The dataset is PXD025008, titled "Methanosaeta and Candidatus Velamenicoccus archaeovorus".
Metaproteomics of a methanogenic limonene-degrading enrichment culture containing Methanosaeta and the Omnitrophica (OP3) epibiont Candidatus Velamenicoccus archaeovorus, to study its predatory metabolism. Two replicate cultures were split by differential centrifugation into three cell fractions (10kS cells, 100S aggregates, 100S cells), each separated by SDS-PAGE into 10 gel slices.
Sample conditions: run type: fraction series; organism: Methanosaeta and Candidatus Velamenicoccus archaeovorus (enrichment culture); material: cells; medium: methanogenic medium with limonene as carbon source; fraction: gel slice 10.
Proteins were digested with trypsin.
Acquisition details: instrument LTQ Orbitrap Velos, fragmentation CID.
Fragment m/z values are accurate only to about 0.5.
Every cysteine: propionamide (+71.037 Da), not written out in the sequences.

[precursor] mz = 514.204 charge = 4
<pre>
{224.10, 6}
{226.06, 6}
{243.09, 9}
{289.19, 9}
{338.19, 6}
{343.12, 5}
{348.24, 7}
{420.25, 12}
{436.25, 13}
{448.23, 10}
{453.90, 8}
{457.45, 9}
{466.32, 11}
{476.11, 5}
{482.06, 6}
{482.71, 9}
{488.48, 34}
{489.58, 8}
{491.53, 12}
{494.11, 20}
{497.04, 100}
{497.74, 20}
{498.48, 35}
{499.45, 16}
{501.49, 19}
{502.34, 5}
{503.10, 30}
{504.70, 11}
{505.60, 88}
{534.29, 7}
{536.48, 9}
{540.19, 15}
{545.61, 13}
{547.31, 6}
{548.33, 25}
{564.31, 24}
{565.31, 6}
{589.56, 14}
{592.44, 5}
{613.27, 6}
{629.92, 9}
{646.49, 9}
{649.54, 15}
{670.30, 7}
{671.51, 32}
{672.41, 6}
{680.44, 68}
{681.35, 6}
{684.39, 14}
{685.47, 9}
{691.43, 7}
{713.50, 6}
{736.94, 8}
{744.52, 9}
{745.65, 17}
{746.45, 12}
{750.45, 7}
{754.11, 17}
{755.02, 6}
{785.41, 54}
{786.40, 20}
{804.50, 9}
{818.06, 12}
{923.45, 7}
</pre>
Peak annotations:
289.19 → y2
348.24 → y5^2
436.25 → y3
497.74 → b11^3
547.31 → y4-17
564.31 → y4
589.56 → b13^3
629.92 → b9^2
671.51 → b10-18^2
680.44 → b10^2
736.94 → b11-18^2
745.65 → b11^2
Shortlist:
1. WQDYHHM(+15.99)DETMQM(+15.99)NR (confidence 0.75)
2. WQDYHHM(+15.99)DETM(+15.99)QMNR (confidence 0.10)
3. WQDYHHMDETM(+15.99)QM(+15.99)NR (confidence 0.05)
These differ only in where the modification sits.